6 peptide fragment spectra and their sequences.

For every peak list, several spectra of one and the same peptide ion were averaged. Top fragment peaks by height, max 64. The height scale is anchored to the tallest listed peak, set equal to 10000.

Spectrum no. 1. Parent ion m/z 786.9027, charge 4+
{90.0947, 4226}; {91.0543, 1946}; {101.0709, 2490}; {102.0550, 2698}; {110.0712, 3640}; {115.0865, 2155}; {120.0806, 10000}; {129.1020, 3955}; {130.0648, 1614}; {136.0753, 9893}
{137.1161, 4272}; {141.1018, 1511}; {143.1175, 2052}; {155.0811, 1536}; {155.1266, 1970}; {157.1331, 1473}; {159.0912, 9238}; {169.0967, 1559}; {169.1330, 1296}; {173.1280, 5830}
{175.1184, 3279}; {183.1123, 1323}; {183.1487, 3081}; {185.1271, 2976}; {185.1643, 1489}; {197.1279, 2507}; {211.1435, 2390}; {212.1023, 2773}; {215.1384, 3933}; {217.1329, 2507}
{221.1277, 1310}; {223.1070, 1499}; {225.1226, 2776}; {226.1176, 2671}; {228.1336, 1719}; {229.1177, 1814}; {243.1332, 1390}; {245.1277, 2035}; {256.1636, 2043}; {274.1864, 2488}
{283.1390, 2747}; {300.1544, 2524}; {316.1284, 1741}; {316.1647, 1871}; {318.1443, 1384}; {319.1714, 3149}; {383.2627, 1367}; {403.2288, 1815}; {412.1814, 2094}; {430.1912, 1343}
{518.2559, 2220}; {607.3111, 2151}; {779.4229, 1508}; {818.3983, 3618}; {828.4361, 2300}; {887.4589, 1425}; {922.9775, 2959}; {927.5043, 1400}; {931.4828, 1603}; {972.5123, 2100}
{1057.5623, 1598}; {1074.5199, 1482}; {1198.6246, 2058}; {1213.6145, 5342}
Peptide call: LPFAYAK[Carboxymethyl]DGISYTFSIVPNALGKDDEVR - 0.90
Bond coverage: 8 of 27
Protein match: Formate acetyltransferase 1 (pflB, P09373)
Position in protein: 655-682
Annotated peaks:
imm(E)	102.0550
imm(F)	120.0806
imm(Y)	136.0753
y_1	175.1184
a_2	183.1487
b_2	211.1435
y_2	274.1864
internal PNA	283.1390
internal PFA	316.1647
y_3	403.2288
internal YTF	412.1814
internal AK[Carboxymethyl]DG	430.1912
y_4	518.2559
y_11++	607.3111
y_7	818.3983
y_8	931.4828
y_11	1213.6145

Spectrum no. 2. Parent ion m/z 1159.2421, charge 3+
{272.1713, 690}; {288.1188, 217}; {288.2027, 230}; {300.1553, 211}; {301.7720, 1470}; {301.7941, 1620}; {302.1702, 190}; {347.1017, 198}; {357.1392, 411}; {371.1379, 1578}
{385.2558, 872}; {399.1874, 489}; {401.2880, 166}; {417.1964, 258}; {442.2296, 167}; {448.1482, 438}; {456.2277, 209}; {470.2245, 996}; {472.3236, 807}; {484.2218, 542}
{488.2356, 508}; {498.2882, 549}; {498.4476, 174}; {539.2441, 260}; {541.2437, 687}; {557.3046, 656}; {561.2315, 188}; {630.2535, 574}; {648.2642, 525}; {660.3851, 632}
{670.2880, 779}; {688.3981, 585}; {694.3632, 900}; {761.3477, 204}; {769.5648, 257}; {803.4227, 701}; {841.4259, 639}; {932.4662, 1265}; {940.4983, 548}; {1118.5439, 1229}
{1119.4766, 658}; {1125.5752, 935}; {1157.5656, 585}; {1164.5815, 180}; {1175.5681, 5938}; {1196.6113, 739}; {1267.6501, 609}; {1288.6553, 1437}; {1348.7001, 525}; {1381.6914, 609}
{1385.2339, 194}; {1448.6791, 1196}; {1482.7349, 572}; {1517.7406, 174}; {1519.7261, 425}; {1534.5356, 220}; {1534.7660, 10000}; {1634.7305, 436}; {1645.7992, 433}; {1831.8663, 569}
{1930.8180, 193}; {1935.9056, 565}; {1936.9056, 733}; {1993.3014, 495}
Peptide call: LHHIWNVPFQMQIGEYTNAAGQVFHGDIPR - 0.90
Bond coverage: 13 of 29
Protein match: PTS system glucose-specific EIICB component (ptsG, P69786)
Position in protein: 210-239
Annotated peaks:
y_2	272.1713
internal IGE	300.1553
y_3	385.2558
b_7-NH3++	442.2296
y_5	557.3046
y_6	694.3632
y_7	841.4259
y_8	940.4983
y_10	1125.5752
y_21-H2O++	1157.5656
y_11	1196.6113
y_12	1267.6501
y_13	1381.6914
y_14	1482.7349
y_15	1645.7992
y_17	1831.8663

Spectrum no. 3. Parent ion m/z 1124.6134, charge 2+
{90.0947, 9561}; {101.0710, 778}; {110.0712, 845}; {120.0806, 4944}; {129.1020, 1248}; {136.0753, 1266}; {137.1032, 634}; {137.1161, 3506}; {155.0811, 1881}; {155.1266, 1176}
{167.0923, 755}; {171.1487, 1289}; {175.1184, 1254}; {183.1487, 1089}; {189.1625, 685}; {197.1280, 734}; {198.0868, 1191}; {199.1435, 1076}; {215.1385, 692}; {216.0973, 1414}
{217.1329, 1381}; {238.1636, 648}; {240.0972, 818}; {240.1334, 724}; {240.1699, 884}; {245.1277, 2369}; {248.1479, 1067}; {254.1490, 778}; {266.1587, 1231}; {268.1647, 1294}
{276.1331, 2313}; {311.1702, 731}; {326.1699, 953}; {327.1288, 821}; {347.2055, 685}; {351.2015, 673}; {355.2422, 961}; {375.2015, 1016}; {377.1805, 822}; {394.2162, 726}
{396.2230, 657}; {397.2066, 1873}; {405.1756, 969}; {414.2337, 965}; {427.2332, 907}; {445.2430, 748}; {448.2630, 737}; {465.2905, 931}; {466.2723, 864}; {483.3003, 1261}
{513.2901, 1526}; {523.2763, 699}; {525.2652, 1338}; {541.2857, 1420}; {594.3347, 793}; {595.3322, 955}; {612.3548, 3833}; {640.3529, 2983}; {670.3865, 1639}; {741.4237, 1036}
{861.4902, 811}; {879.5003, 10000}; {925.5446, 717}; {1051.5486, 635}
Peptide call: K[Label:13C(6)15N(2)]EGAFVPFVTLGDPGIEQSLK[Label:13C(6)15N(2)] - 0.99
Bond coverage: 9 of 20
Protein match: Tryptophan synthase alpha chain (trpA, P0A877)
Position in protein: 15-35
Annotated peaks:
imm(Q)	101.0710
imm(F)	120.0806
y_1-H2O	137.1161
y_1	155.1266
a_2	238.1636
b_2-H2O	248.1479
b_2	266.1587
internal PGI	268.1647
internal GAF	276.1331
internal GDPG	327.1288
y_3	355.2422
internal GAFV	375.2015
b_4	394.2162
internal PGIE	397.2066
internal EGAF	405.1756
internal PFVT	445.2430
y_4-H2O	465.2905
y_4-NH3	466.2723
y_4	483.3003
a_5	513.2901
b_5-H2O	523.2763
internal PGIEQ	525.2652
b_5	541.2857
y_5-H2O	594.3347
a_6	612.3548
b_6	640.3529
y_8-H2O	861.4902
y_8	879.5003
y_10	1051.5486

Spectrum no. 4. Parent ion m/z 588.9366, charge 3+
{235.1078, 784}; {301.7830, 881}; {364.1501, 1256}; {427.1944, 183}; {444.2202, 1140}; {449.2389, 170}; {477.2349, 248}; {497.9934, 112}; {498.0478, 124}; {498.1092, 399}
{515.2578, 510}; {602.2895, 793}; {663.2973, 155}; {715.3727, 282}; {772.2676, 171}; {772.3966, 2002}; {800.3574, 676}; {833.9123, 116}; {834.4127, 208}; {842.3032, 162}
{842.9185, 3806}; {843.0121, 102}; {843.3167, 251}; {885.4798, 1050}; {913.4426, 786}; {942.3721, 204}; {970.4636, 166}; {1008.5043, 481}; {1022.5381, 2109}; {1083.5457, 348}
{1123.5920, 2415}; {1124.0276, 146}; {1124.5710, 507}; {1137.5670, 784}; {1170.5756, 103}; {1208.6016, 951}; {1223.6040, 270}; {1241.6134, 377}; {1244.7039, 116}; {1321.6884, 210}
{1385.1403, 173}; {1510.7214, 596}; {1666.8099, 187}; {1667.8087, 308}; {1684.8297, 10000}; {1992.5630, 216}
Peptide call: YAEIADHLGLS[Phospho]APGDR - 0.99
Bond coverage: 10 of 15
Protein match: Bifunctional aldehyde-alcohol dehydrogenase AdhE (adhE, P0A9Q7)
Position in protein: 775-790
Annotated peaks:
b_2	235.1078
b_3	364.1501
y_4-NH3	427.1944
y_4	444.2202
a_4	449.2389
b_4	477.2349
y_5	515.2578
b_6	663.2973
b_7	800.3574
b_8	913.4426
b_9	970.4636
b_10	1083.5457
b_12-H3PO4	1223.6040

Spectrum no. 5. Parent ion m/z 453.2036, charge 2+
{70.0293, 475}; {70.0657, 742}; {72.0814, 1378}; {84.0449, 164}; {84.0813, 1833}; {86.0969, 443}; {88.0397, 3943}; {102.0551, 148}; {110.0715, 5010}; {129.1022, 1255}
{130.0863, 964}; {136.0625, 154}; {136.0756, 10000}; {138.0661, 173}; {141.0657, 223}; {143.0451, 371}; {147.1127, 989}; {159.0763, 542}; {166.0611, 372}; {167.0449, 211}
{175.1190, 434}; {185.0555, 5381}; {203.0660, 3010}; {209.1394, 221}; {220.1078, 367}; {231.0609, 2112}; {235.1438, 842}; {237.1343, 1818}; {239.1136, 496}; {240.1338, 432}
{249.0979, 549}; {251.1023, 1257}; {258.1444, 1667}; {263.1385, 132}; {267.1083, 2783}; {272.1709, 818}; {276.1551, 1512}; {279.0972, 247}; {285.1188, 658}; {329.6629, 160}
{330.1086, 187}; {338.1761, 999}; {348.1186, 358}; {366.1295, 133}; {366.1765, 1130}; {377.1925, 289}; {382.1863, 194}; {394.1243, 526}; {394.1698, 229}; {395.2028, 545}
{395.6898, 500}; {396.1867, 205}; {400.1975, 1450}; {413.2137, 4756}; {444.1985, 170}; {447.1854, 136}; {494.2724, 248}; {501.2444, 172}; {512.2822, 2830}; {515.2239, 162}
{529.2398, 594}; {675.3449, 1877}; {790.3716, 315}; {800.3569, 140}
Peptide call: DDYVHEK - 0.99
Bond coverage: 6 of 6
Protein match: Protein ElaB (elaB, P0AEH5)
Position in protein: 73-79
Annotated peaks:
imm(V)	72.0814
imm(E-H2O)	84.0449
imm(K-NH3)	84.0813
a_1	88.0397
imm(E)	102.0551
imm(H)	110.0715
y_1-H2O	129.1022
y_1-NH3	130.0863
imm(Y)	136.0756
y_1	147.1127
a_2	203.0660
internal VH-CO	209.1394
b_2	231.0609
internal YV-CO	235.1438
internal VH	237.1343
internal HE-CO	239.1136
internal HE-H2O	249.0979
internal DY-CO	251.1023
y_2-H2O	258.1444
internal YV	263.1385
internal HE	267.1083
y_2	276.1551
internal DY	279.0972
y_5-NH3++	329.6629
y_5++	338.1761
a_3	366.1295
internal VHE	366.1765
b_3	394.1243
y_3-H2O	395.2028
y_6++	395.6898
y_3-NH3	396.1867
internal YVH	400.1975
y_3	413.2137
prec-H2O++	444.1985
y_4-H2O	494.2724
y_4	512.2822
internal DYVH	515.2239
internal YVHE	529.2398
y_5	675.3449
y_6	790.3716

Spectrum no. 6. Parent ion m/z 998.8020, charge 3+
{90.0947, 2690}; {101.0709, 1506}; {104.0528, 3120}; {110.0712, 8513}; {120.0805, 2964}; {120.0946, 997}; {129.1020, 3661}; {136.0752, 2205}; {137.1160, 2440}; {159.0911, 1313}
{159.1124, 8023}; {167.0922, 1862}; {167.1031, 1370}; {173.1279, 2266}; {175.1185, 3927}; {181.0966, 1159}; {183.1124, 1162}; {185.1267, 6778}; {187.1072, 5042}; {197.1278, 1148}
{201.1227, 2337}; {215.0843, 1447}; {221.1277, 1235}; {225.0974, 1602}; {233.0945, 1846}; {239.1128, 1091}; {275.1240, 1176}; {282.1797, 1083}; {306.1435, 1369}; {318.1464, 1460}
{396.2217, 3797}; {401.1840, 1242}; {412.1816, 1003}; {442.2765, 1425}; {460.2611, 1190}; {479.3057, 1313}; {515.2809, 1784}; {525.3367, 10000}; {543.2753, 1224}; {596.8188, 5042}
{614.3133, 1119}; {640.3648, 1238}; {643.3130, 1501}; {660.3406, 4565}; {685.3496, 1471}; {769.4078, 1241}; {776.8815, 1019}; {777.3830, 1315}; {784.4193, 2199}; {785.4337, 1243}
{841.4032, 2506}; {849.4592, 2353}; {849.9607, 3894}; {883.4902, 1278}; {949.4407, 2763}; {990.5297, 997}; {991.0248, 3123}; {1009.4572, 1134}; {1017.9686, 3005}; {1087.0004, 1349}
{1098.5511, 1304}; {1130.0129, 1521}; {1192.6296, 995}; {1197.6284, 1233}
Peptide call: SVMTFGISHHTDETGSDAWR[Label:13C(6)15N(4)]EDGLVAR[Label:13C(6)15N(4)] - 0.90
Bond coverage: 12 of 26
Protein match: Delta-aminolevulinic acid dehydratase (hemB, P0ACB2)
Position in protein: 75-101
Annotated peaks:
imm(M)	104.0528
imm(H)	110.0712
imm(F)	120.0805
imm(W)	159.0911
a_2	159.1124
internal IS-CO	173.1279
internal IS-H2O	183.1124
y_1	185.1267
b_2	187.1072
internal IS	201.1227
internal MT-H2O	215.0843
internal SH	225.0974
internal MT	233.0945
internal HT	239.1128
internal HH	275.1240
internal TFG	306.1435
b_3	318.1464
b_4-H2O	401.1840
y_5	525.3367
y_10++	596.8188
y_6	640.3648
y_7	769.4078
y_14++	776.8815
y_14++ iso1	777.3830
y_15++	841.4032
y_17++	949.4407
y_18-NH3++	1009.4572
y_18++	1017.9686
y_20++	1130.0129
y_10	1192.6296

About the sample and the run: Sampled organism(s): Escherichia coli. Fragmentation method: HCD.